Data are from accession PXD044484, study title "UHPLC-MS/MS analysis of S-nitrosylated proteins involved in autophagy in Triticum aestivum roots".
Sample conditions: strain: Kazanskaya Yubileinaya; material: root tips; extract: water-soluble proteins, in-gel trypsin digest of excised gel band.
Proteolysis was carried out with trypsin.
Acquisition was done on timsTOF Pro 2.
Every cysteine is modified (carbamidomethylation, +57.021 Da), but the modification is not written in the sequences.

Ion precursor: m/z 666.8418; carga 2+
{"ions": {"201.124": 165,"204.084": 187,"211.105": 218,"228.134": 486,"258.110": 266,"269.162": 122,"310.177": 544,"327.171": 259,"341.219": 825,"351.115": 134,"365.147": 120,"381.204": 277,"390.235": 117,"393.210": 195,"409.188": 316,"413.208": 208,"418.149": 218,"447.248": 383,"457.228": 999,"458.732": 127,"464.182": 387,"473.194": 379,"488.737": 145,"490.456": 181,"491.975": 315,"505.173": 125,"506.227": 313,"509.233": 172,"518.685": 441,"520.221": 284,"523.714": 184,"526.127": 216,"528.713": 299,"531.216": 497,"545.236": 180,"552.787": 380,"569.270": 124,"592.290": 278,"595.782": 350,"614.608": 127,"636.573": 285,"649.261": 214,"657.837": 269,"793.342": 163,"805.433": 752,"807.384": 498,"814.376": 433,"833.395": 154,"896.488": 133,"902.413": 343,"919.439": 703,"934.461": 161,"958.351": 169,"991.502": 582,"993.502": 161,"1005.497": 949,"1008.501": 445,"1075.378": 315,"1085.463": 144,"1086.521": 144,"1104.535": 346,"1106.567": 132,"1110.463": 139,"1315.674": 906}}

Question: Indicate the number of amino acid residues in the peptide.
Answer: The peptide is 12 residues long.

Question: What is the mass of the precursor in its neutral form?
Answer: Multiplying (m/z − 1.00728) by 2 gives a neutral mass of 1331.669 Da.

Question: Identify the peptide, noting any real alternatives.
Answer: EVVAENMLGDKK
Chance of being right: 0.99

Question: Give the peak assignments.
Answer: 1005.497 (y9) | 805.433 (y7) | 310.177 (b3-H2O) | 447.248 (y4) | 552.787 (y10++) | 381.204 (b4-H2O) | 657.837 (precursor-H2O++) | 211.105 (b2-H2O) | 201.124 (a2) | 934.461 (y8) | 458.732 (y8-H2O++) | 390.235 (y3)

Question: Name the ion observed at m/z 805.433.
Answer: m/z 805.433: y7, the last 7 residues (NMLGDKK), charge 1+.

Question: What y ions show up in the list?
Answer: y3, y4, y7, y8, y9 and y10.